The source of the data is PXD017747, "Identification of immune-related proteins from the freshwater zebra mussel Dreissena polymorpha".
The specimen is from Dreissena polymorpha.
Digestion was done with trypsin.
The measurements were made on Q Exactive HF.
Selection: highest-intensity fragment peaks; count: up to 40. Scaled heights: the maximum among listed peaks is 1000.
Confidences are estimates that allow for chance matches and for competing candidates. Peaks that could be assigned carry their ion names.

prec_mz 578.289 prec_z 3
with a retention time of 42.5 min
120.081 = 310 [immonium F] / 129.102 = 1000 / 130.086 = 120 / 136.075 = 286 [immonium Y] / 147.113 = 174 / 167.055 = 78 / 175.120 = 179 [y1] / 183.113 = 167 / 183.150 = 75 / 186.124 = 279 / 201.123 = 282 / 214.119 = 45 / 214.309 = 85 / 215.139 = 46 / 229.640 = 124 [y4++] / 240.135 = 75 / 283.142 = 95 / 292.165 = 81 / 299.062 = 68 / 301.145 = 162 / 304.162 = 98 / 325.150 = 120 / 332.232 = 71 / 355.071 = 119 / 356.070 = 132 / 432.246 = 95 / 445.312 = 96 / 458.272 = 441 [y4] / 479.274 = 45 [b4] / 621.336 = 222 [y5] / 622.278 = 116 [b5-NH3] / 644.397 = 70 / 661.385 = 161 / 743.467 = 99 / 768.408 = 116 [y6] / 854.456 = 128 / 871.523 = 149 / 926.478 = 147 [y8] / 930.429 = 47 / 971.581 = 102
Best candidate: QPRPC(cam)PAGTFYPVSR
Estimated probability: 90%
Theoretical neutral mass: 1731.8515 Da
Backbone bonds with an ion: 6 of 14
Protein: Sortilin-related receptor (DPMN_031557, A0A9D4RJF5)
Location: 713-727
Residues the ladder does not order: Q1-P4, C5-A7, G8-T9, P12-S14